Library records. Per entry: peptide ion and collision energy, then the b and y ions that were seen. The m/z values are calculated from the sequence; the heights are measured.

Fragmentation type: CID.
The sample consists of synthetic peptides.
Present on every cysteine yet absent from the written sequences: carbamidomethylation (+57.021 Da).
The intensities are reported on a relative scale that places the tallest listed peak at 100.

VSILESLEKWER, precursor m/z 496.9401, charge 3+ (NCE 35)
175.119	1	y1
187.108	18	b2
245.624	1	y3^2
300.192	3	b3
304.162	1	y2
413.276	3	b4
430.735	1	y6^2
490.241	2	y3
500.290	1	b9^2
542.318	1	b5
593.329	1	b10^2
595.314	56	y9^2
618.336	1	y4
629.350	1	b6
651.856	6	y10^2
657.851	1	b11^2
695.372	100	y11^2
742.435	1	b7
747.378	1	y5
860.462	1	y6
871.477	1	b8
947.495	1	y7
999.572	1	b9
1076.537	1	y8
1185.651	1	b10
1189.621	1	y9

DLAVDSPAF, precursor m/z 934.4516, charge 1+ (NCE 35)
300.155	9	b3
334.176	29	y3
399.224	15	b4
421.208	22	y4
514.251	3	b5
536.235	17	y5
601.283	100	b6
635.304	19	y6
698.336	7	b7
706.341	24	y7
769.373	59	b8
819.425	4	y8

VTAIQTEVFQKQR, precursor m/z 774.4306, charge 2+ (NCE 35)
272.160	17	b3
303.178	44	y2
385.245	30	b4
403.238	3	y6^2
431.272	24	y3
513.303	14	b5
518.283	21	y8^2
559.331	56	y4
582.312	23	y9^2
614.351	22	b6
623.346	5	b11^2
638.854	49	y10^2
674.373	86	y11^2
687.375	32	b12^2
706.399	99	y5
724.896	24	y12^2
805.468	44	y6
842.462	8	b8
934.510	82	y7
989.530	6	b9
1035.558	100	y8
1117.589	9	b10
1163.617	79	y9
1245.684	3	b11
1276.701	10	y10
1347.738	8	y11
1373.742	28	b12
1448.786	5	y12

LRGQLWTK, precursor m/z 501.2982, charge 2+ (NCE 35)
147.113	6	y1
228.140	3	b4^2
248.160	32	y2
270.192	7	b2
274.166	1	y4^2
284.682	1	b5^2
327.214	2	b3
338.195	1	y5^2
377.722	6	b6^2
428.245	11	b7^2
434.240	22	y3
444.756	5	y7^2
455.272	9	b4
547.324	5	y4
568.357	40	b5
675.382	1	y5
732.404	19	y6
754.436	100	b6
855.484	60	b7
888.505	1	y7

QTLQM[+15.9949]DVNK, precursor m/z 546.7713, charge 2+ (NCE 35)
230.114	10	b2
261.156	56	y2
311.647	1	y5^2
343.198	14	b3
360.224	21	y3
375.676	42	y6^2
432.218	47	y7^2
471.256	3	b4
475.251	52	y4
482.742	14	y8^2
618.292	3	b5
622.286	100	y5
733.319	21	b6
750.345	47	y6
832.387	10	b7
863.429	34	y7
946.430	7	b8
964.477	4	y8

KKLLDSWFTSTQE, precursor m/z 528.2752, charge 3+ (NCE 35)
148.060	1	y1
242.186	1	b4^2
257.197	1	b2
276.119	2	y2
299.700	1	b5^2
343.216	1	b6^2
370.281	1	b3
377.167	1	y3
436.255	3	b7^2
464.199	2	y4
483.365	1	b4
509.790	3	b8^2
560.313	5	b9^2
565.246	1	y5
598.392	1	b5
603.830	10	b10^2
654.353	11	b11^2
685.424	1	b6
718.383	100	b12^2
871.504	1	b7
898.394	1	y7
985.426	1	y8
1018.572	1	b8
1100.453	1	y9
1119.620	1	b9
1206.652	1	b10
1213.537	1	y10
1307.699	1	b11

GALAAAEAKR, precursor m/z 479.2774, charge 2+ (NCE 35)
242.150	30	b3
313.187	18	b4
374.251	23	y3
384.224	16	b5
392.222	1	b9^2
415.248	78	y8^2
455.261	7	b6
503.294	35	y4
574.331	87	y5
584.304	5	b7
645.368	100	y6
655.341	6	b8
716.405	57	y7
783.436	2	b9
829.489	6	y8
900.526	1	y9

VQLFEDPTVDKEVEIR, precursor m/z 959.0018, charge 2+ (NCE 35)
288.203	4	y2
341.218	5	b3
417.246	2	y3
488.287	2	b4
494.277	1	y8^2
516.314	5	y4
544.801	1	y9^2
593.327	7	y10^2
617.329	3	b5
645.357	4	y5
650.841	3	y11^2
701.348	1	b12^2
715.362	4	y12^2
732.356	14	b6
773.452	17	y6
788.896	14	y13^2
815.404	1	b14^2
829.409	1	b7
871.946	1	b15^2
888.479	12	y7
930.457	1	b8
987.547	3	y8
1029.525	3	b9
1088.595	3	y9
1144.552	3	b10
1185.647	100	y10
1272.647	1	b11
1300.674	18	y11
1401.690	2	b12
1429.717	10	y12
1500.758	2	b13
1576.785	7	y13
1629.801	5	b14
1689.869	4	y14
1742.885	1	b15
1817.928	1	y15

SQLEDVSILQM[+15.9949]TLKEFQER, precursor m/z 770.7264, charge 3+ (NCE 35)
216.098	1	b2
290.148	1	y4^2
304.162	2	y2
329.182	10	b3
354.669	1	y5^2
418.717	4	y6^2
432.220	3	y3
458.225	5	b4
475.259	2	y7^2
573.251	6	b5
579.289	5	y4
599.300	7	y9^2
663.330	17	y10^2
672.320	14	b6
708.331	6	y5
719.872	37	y11^2
759.352	32	b7
776.414	3	y12^2
819.930	100	y13^2
836.426	2	y6
869.464	34	y14^2
872.436	3	b8
926.977	80	y15^2
939.979	1	b16^2
949.510	2	y7
985.520	4	b9
1004.009	4	b17^2
1050.558	7	y8
1112.070	1	y18^2
1113.579	2	b10
1197.593	1	y9
1260.614	1	b11
1325.652	1	y10
1361.662	1	b12
1474.746	1	b13
1731.883	1	b15

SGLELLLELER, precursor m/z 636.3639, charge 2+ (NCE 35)
258.145	5	b3
304.162	18	y2
330.190	1	y5^2
386.732	1	y6^2
387.187	12	b4
417.246	30	y3
443.274	1	y7^2
500.271	28	b5
507.795	2	y8^2
546.288	78	y4
564.337	7	y9^2
592.848	1	y10^2
613.356	62	b6
659.372	100	y5
726.440	43	b7
772.456	62	y6
855.482	24	b8
885.540	32	y7
968.566	20	b9
1014.583	14	y8
1097.609	15	b10
1127.667	1	y9
1184.688	1	y10

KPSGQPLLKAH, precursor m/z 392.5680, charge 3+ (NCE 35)
156.077	11	y1
157.097	1	b3^2
178.108	1	y3^2
226.155	4	b2
227.114	8	y2
234.650	3	y4^2
249.637	2	b5^2
291.192	1	y5^2
298.164	15	b6^2
313.187	1	b3
339.719	50	y6^2
354.706	23	b7^2
355.209	23	y3
370.208	11	b4
403.748	1	y7^2
411.248	1	b8^2
432.259	3	y8^2
468.293	60	y4
475.775	17	y9^2
498.267	32	b5
510.814	14	b10^2
524.301	100	y10^2
581.377	5	y5
595.320	1	b6
678.430	17	y6
708.404	3	b7
806.488	1	y7
821.488	2	b8
863.510	1	y8
950.542	1	y9

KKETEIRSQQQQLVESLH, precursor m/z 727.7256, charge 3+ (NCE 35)
243.121	1	y4^2
244.147	1	b4^2
257.197	3	b2
269.161	2	y2
349.198	1	y6^2
356.193	4	y3
386.240	2	b3
413.227	1	y7^2
443.261	1	b7^2
485.235	6	y4
487.287	1	b4
541.285	1	y9^2
550.807	2	b9^2
584.304	5	y5
614.836	2	b10^2
616.330	7	b5
697.388	5	y6
742.894	5	b12^2
783.423	20	y13^2
799.436	12	b13^2
825.446	3	y7
847.945	4	y14^2
848.971	18	b14^2
885.515	1	b7
898.469	19	y15^2
913.492	19	b15^2
957.008	19	b16^2
962.990	60	y16^2
972.547	1	b8
1013.550	100	b17^2
1027.037	49	y17^2
1081.564	2	y9
1100.606	3	b9
1209.622	1	y10
1228.664	1	b10
1296.654	1	y11
1356.723	1	b11
1452.755	1	y12
1597.866	1	b13

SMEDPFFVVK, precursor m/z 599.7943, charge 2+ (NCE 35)
219.080	22	b2
246.181	7	y2
320.197	1	y5^2
345.250	6	y3
348.122	11	b3
368.723	3	y6^2
426.237	1	y7^2
463.149	19	b4
490.758	6	y8^2
492.318	4	y4
556.278	7	y9^2
560.202	1	b5
639.386	2	y5
707.271	2	b6
736.439	43	y6
851.466	41	y7
854.339	6	b7
953.407	11	b8
980.509	100	y8
1052.476	13	b9
1111.549	1	y9

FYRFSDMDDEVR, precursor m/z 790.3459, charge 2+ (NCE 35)
274.187	35	y2
311.139	2	b2
382.666	1	y6^2
403.230	28	y3
440.179	1	y7^2
467.240	8	b3
474.208	1	b7^2
483.695	1	y8^2
518.257	47	y4
531.721	1	b8^2
557.229	1	y9^2
589.235	1	b9^2
614.309	2	b4
633.284	5	y5
635.280	3	y10^2
653.756	2	b10^2
701.341	4	b5
703.290	1	b11^2
716.812	1	y11^2
764.324	96	y6
816.367	100	b6
879.351	6	y7
947.408	3	b7
966.383	14	y8
1062.435	58	b8
1113.452	23	y9
1177.462	50	b9
1269.553	1	y10
1306.505	45	b10
1405.573	10	b11
1432.616	1	y11